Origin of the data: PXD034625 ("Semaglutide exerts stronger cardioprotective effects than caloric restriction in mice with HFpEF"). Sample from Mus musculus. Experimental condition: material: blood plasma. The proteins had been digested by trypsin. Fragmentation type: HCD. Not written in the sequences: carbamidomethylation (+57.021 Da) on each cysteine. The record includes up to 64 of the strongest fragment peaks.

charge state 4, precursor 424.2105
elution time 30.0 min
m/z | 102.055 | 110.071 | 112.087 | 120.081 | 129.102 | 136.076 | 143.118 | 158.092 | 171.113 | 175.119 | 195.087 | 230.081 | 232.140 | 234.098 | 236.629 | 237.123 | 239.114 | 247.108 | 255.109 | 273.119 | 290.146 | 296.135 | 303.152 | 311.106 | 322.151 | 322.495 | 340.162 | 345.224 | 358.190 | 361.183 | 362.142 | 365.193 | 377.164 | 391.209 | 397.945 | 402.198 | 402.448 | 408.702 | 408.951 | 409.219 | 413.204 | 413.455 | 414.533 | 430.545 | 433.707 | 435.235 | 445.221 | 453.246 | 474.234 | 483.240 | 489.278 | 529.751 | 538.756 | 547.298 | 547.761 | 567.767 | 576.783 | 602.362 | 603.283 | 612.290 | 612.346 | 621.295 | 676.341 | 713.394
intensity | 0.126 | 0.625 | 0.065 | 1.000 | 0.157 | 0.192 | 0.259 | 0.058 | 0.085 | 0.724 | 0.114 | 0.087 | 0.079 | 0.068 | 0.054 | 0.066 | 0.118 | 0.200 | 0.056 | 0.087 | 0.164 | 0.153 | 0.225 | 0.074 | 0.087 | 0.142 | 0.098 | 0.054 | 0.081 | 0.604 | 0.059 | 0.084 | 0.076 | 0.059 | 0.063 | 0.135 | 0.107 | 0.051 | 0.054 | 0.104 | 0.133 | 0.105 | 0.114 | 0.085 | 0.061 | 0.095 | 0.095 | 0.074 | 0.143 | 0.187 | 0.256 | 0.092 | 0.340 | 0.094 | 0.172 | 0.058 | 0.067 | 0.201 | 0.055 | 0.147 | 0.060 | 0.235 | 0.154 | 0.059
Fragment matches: none
Best match: no confident match
Measured neutral mass: 1692.813 Da